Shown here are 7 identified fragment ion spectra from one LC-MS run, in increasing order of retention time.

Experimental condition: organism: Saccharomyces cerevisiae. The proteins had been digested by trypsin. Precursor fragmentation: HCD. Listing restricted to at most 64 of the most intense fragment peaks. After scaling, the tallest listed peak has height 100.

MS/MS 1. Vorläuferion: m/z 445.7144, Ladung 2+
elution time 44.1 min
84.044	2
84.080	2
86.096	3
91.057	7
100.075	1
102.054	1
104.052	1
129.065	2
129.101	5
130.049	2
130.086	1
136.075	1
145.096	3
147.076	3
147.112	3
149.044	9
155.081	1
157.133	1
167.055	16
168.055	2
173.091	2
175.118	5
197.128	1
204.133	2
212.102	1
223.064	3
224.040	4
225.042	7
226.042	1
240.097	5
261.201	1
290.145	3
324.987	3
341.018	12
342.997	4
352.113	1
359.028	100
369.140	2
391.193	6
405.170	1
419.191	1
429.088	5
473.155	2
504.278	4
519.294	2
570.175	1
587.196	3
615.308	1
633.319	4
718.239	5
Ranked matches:
- EQELTDR	90%
Mods: none | Error: +0.1 ppm | Bond coverage: 5 of 6 | Observed mass: 889.414 Da
Annotated peaks:
- 84.04: imm E-H2O
- 86.10: imm L/I
- 102.05: a1
- 175.12: y1
- 240.10: b2-H2O
- 290.15: y2
- 369.14: b3-H2O
- 391.19: y3
- 504.28: y4
- 615.31: y5-H2O
- 633.32: y5

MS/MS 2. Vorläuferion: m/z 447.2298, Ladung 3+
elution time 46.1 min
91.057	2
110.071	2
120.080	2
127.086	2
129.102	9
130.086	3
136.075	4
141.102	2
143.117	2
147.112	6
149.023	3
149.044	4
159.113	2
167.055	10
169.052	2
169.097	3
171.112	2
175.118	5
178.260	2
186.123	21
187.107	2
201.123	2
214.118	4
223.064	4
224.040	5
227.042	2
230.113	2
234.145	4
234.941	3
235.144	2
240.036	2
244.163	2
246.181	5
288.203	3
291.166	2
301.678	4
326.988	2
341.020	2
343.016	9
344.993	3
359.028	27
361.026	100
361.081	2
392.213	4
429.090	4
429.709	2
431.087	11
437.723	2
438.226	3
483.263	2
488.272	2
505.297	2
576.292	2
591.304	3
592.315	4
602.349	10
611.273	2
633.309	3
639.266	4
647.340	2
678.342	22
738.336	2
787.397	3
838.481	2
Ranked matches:
- NSYHHVPLTGSK	90%
Mods: none | Error: -0.4 ppm | Bond coverage: 9 of 11 | Observed mass: 1338.668 Da
Annotated peaks:
- 110.07: imm H
- 129.10: y1-H2O
- 130.09: y1-NH3
- 136.08: imm Y
- 147.11: y1
- 234.15: y2
- 291.17: y3
- 301.68: y6 2+
- 392.21: y4
- 488.27: y9 2+
- 505.30: y5
- 602.35: y6
- 639.27: b5
- 738.34: b6
- 838.48: y8

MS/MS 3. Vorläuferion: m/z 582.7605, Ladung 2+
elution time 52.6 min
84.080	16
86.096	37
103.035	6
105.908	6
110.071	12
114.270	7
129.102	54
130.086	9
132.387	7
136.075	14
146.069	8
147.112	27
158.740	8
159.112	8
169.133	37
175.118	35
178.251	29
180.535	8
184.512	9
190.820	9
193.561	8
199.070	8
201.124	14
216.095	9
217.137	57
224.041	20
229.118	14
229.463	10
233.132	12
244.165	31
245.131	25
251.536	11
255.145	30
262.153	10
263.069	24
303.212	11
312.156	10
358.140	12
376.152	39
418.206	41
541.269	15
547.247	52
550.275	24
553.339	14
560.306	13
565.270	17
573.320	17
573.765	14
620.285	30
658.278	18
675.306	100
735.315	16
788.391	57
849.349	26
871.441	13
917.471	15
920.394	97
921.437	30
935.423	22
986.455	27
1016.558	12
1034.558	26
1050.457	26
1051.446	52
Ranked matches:
- IMANDGC[+71.0371]VDR	90%
Observed mass: 1163.506 Da
Annotated peaks:
- 86.10: imm L/I
- 175.12: y1
- 217.14: a2
- 245.13: b2
- 573.77: precursor-H2O 2+
- 620.29: y5
- 735.32: y6
- 849.35: y7
- 920.39: y8
- 1051.45: y9

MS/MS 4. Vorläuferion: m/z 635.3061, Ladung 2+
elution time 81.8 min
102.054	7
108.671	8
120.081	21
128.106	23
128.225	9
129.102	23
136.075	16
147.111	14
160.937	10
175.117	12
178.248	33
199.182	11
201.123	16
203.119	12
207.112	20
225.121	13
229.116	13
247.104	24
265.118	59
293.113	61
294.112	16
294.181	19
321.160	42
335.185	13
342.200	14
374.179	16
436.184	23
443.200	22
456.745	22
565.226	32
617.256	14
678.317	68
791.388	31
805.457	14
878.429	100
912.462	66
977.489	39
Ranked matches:
- EYVSLLEDC[+71.0371]K	90%
Observed mass: 1268.598 Da
Annotated peaks:
- 102.05: a1
- 129.10: y1-H2O
- 136.08: imm Y
- 147.11: y1
- 201.12: internal-SL
- 265.12: a2
- 293.11: b2
- 321.16: y2
- 436.18: y3
- 565.23: y4
- 678.32: y5
- 791.39: y6
- 878.43: y7
- 977.49: y8

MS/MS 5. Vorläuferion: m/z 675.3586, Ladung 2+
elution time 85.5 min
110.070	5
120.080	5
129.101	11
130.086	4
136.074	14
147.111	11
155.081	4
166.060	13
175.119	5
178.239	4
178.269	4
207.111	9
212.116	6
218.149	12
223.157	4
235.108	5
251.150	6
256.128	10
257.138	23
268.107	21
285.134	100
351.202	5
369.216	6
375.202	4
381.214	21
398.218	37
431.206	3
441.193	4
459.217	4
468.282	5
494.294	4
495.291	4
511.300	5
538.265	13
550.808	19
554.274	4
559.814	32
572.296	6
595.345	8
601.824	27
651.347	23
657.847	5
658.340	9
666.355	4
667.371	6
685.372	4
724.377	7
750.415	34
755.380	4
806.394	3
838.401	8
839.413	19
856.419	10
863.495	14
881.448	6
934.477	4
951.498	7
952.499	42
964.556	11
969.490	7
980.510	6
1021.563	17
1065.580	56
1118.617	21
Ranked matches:
- FHLLDETIYAK	99%
Mods: none | Error: -0.0 ppm | Bond coverage: 10 of 10 | Observed mass: 1348.703 Da
Annotated peaks:
- 110.07: imm H
- 120.08: imm F
- 129.10: y1-H2O
- 130.09: y1-NH3
- 136.07: imm Y
- 147.11: y1
- 207.11: internal-YA-CO
- 218.15: y2
- 223.16: internal-HL-CO
- 235.11: internal-YA
- 251.15: internal-HL
- 257.14: a2
- 285.13: b2
- 381.21: y3
- 398.22: b3
- 494.29: y4
- 511.30: b4
- 595.35: y5
- 601.82: y10 2+
- 666.36: precursor-H2O 2+
- 724.38: y6
- 755.38: b6
- 838.40: b7-H2O
- 839.41: y7
- 856.42: b7
- 934.48: y8-H2O
- 951.50: b8-H2O
- 952.50: y8
- 969.49: b8
- 1065.58: y9

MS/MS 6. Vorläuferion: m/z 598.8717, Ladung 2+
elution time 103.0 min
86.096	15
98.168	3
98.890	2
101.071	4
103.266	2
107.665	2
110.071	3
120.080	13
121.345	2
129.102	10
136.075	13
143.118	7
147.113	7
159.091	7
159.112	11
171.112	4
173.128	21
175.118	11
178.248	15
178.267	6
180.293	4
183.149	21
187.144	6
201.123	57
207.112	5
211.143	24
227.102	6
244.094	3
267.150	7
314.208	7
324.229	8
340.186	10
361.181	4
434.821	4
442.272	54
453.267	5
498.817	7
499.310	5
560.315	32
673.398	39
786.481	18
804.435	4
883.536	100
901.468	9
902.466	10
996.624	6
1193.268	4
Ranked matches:
- SLLPLLGSQLR	99%
Mods: none | Error: -0.0 ppm | Bond coverage: 6 of 10 | Observed mass: 1195.729 Da
Annotated peaks:
- 86.10: imm L/I
- 101.07: imm Q
- 143.12: internal-LG-CO
- 171.11: internal-LG
- 173.13: a2
- 175.12: y1
- 183.15: internal-LP-CO
- 201.12: b2
- 211.14: internal-LP
- 314.21: b3
- 324.23: internal-LLP
- 442.27: y8 2+
- 498.82: y9 2+
- 560.32: y5
- 673.40: y6
- 786.48: y7
- 883.54: y8
- 996.62: y9

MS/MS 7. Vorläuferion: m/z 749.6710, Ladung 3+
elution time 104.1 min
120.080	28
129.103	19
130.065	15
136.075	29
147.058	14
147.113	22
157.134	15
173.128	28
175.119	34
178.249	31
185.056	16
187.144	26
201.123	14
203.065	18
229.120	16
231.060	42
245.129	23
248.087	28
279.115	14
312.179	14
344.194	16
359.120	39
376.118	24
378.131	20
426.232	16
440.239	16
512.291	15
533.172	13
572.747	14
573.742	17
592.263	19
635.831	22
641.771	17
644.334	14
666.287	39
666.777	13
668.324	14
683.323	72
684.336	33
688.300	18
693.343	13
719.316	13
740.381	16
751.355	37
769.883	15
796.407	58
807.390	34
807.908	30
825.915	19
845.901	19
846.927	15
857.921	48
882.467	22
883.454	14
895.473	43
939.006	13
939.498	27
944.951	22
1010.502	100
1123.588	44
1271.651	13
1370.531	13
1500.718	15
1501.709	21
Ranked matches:
- DDQC[+71.0371]TIDDFIDVINEQHR	90%
Observed mass: 2245.991 Da
Annotated peaks:
- 120.08: imm F
- 175.12: y1
- 201.12: internal-ID-CO
- 203.07: a2
- 229.12: internal-ID
- 231.06: b2
- 312.18: y2
- 359.12: b3
- 378.13: internal-DDF
- 440.24: y3
- 533.17: b4
- 635.83: y10 2+
- 666.29: y5-NH3
- 683.32: y5
- 684.34: y11-H2O 2+
- 693.34: y11 2+
- 796.41: y6
- 807.39: y13 2+
- 857.92: y14 2+
- 895.47: y7
- 944.95: y15 2+
- 1010.50: y8
- 1123.59: y9
- 1500.72: y12
- 1501.71: y12 13C